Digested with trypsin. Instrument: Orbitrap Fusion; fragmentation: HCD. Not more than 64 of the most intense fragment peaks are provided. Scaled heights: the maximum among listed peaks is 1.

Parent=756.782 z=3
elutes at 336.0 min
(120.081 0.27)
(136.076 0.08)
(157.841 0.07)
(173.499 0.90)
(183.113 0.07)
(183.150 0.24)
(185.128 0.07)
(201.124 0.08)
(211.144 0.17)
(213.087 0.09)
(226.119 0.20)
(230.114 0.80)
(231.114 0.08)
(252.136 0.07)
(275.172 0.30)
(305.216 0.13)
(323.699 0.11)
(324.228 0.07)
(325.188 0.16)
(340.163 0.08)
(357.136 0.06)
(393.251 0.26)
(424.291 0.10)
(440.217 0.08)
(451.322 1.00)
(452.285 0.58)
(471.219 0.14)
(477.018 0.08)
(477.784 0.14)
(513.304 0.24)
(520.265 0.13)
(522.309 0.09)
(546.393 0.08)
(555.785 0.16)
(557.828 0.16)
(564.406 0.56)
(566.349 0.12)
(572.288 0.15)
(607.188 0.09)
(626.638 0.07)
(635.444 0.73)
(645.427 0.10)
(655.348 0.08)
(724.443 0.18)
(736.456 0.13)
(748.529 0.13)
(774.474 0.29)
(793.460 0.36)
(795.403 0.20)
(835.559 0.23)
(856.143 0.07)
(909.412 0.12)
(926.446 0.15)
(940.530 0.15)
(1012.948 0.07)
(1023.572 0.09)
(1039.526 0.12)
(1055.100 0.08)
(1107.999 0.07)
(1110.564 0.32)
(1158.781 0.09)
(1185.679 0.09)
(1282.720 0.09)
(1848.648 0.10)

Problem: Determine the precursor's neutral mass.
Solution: Multiplying (m/z − 1.00728) by 3 gives a neutral mass of 2267.324 Da.

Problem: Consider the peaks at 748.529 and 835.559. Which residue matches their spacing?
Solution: gap=87.030; residue=serine (S); residue mass=87.032

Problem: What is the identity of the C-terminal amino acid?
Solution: K, that is, lysine.

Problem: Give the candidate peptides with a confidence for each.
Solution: INQDPQVMLAPLISIALK(tmtpro) (99%)

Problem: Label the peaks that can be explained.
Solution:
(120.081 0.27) unknown
(136.076 0.08) unknown
(157.841 0.07) unknown
(173.499 0.90) unknown
(183.113 0.07) unknown
(183.150 0.24) unknown
(185.128 0.07) unknown
(201.124 0.08) unknown
(211.144 0.17) unknown
(213.087 0.09) unknown
(226.119 0.20) unknown
(230.114 0.80) unknown
(231.114 0.08) unknown
(252.136 0.07) unknown
(275.172 0.30) unknown
(305.216 0.13) intact tag
(323.699 0.11) unknown
(324.228 0.07) internal PLI
(325.188 0.16) internal PQV
(340.163 0.08) unknown
(357.136 0.06) unknown
(393.251 0.26) unknown
(424.291 0.10) unknown
(440.217 0.08) internal DPQV
(451.322 1.00) y1
(452.285 0.58) unknown
(471.219 0.14) b4
(477.018 0.08) unknown
(477.784 0.14) unknown
(513.304 0.24) unknown
(520.265 0.13) unknown
(522.309 0.09) unknown
(546.393 0.08) y2-H2O
(555.785 0.16) unknown
(557.828 0.16) unknown
(564.406 0.56) y2
(566.349 0.12) unknown
(572.288 0.15) unknown
(607.188 0.09) unknown
(626.638 0.07) unknown
(635.444 0.73) y3
(645.427 0.10) unknown
(655.348 0.08) unknown
(724.443 0.18) unknown
(736.456 0.13) unknown
(748.529 0.13) y4
(774.474 0.29) unknown
(793.460 0.36) unknown
(795.403 0.20) b7
(835.559 0.23) y5
(856.143 0.07) unknown
(909.412 0.12) b8-NH3
(926.446 0.15) b8
(940.530 0.15) unknown
(1012.948 0.07) unknown
(1023.572 0.09) unknown
(1039.526 0.12) b9
(1055.100 0.08) unknown
(1107.999 0.07) unknown
(1110.564 0.32) b10
(1158.781 0.09) y8
(1185.679 0.09) unknown
(1282.720 0.09) unknown
(1848.648 0.10) unknown

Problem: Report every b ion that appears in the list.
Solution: b4, b7, b8, b9 and b10.

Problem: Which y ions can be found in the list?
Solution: y1, y2, y3, y4, y5 and y8.

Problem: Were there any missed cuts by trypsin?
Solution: Zero.

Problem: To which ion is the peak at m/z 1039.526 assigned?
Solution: m/z 1039.526 is assigned as b9, that is, the first 9 residues (INQDPQVML), charge 1+.